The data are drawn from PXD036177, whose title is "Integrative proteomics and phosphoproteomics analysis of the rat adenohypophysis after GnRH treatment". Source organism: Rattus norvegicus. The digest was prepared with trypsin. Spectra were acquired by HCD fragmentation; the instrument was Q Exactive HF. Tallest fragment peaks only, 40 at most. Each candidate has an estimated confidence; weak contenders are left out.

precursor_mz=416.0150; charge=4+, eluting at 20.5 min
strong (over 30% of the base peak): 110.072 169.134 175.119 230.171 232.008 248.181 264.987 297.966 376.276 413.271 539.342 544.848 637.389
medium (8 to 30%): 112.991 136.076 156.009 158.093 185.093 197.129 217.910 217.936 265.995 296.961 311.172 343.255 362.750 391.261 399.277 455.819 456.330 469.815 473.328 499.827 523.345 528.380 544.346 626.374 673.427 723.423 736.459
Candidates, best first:
1. [+229.1629]-K[+229.1629]HTLPSYK[+229.1629]: 99%
Monoisotopic mass: 1660.0281 Da
Precursor error: +1.7 ppm
Matched intensity: 26%
Cleavages seen: 6 of 7
Protein: PDZ domain-containing protein 8 (Pdzd8, D3ZXY2)
Protein positions: 281-288
Species: Rattus norvegicus
Order taken from the database: K1-H2
Fragment assignments:
mz,ion
110.072,immonium H
136.076,immonium Y
230.171,intact tag
362.750,b2²⁺
376.276,y1
413.271,b3²⁺
469.815,b4²⁺
539.342,y2
626.374,y3
723.423,y4